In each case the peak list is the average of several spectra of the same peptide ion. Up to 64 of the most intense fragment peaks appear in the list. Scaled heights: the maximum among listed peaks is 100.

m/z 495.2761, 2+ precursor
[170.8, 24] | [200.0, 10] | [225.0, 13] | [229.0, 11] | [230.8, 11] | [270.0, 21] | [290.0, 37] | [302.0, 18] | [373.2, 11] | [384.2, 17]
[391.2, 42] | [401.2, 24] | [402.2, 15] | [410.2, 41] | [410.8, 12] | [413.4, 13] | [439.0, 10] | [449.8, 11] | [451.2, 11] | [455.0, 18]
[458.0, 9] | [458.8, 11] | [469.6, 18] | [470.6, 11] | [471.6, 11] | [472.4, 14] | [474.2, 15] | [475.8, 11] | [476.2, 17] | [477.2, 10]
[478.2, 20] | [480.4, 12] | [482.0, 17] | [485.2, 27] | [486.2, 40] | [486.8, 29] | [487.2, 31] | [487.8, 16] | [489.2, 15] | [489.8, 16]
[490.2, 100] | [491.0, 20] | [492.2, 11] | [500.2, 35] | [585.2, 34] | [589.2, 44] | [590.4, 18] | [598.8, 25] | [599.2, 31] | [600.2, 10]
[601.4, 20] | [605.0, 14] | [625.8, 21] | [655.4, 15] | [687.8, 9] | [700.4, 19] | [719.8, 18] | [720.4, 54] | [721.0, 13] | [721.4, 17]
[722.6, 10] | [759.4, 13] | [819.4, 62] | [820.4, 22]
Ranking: {"AVVMVVTDR": "almost certain"}
Modifications: none; Formula: C42H76N12O13S; Order not fixed by the main ion series: A1-V2, D8-R9
Annotated peaks:
[170.8, 24] <none> | [200.0, 10] <none> | [225.0, 13] <none> | [229.0, 11] <none> | [230.8, 11] <none> | [270.0, 21] <b3> | [290.0, 37] <y2> | [302.0, 18] <none> | [373.2, 11] <none> | [384.2, 17] <none>
[391.2, 42] <y3> | [401.2, 24] <b4> | [402.2, 15] <none> | [410.2, 41] <y7^2> | [410.8, 12] <none> | [413.4, 13] <none> | [439.0, 10] <none> | [449.8, 11] <none> | [451.2, 11] <none> | [455.0, 18] <none>
[458.0, 9] <none> | [458.8, 11] <none> | [469.6, 18] <none> | [470.6, 11] <none> | [471.6, 11] <none> | [472.4, 14] <none> | [474.2, 15] <none> | [475.8, 11] <none> | [476.2, 17] <none> | [477.2, 10] <none>
[478.2, 20] <none> | [480.4, 12] <none> | [482.0, 17] <none> | [485.2, 27] <none> | [486.2, 40] <prec-18^2> | [486.8, 29] <none> | [487.2, 31] <none> | [487.8, 16] <none> | [489.2, 15] <none> | [489.8, 16] <none>
[490.2, 100] <y4> | [491.0, 20] <none> | [492.2, 11] <none> | [500.2, 35] <b5> | [585.2, 34] <none> | [589.2, 44] <y5> | [590.4, 18] <none> | [598.8, 25] <none> | [599.2, 31] <b6> | [600.2, 10] <b6 isotope>
[601.4, 20] <none> | [605.0, 14] <none> | [625.8, 21] <none> | [655.4, 15] <none> | [687.8, 9] <none> | [700.4, 19] <b7> | [719.8, 18] <none> | [720.4, 54] <y6> | [721.0, 13] <none> | [721.4, 17] <none>
[722.6, 10] <none> | [759.4, 13] <none> | [819.4, 62] <y7> | [820.4, 22] <y7 isotope>

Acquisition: The sample analysed here came from Danio rerio. Fragmentation: CID. Fragment tolerance: 0.5 m/z.